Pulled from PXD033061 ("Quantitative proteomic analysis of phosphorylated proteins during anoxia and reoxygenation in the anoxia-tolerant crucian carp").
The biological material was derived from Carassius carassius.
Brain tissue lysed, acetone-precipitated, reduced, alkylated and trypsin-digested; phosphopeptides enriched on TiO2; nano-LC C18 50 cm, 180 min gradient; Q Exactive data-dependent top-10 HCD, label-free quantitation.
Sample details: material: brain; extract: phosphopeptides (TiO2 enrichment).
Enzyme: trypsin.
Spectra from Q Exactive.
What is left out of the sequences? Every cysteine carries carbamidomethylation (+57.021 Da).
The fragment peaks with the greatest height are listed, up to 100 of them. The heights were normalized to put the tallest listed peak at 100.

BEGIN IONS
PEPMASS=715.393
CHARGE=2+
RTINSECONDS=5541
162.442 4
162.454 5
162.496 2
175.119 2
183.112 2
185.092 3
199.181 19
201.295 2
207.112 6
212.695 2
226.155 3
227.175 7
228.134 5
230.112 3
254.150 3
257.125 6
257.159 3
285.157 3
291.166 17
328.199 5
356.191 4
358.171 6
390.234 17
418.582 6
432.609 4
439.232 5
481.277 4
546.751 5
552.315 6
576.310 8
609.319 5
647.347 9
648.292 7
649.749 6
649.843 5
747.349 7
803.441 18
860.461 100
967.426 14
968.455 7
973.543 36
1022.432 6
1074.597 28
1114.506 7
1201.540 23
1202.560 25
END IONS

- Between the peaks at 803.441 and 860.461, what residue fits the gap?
  The separation is 57.020, consistent with glycine (G) at residue mass 57.021.

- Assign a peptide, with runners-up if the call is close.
  GAVGATLGGVAWVGSK
How sure: 0.99

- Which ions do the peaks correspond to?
  228.134: b3 | 230.112: int. GAT | 257.159: a4 | 285.157: b4 | 291.166: y3 | 328.199: a5 | 356.191: b5 | 390.234: y4 | 439.232: b6-H2O | 552.315: b7-H2O | 576.310: y5 | 647.347: y6 | 803.441: y8 | 860.461: y9 | 973.543: y10 | 1074.597: y11

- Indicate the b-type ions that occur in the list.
  b3, b4 and b5.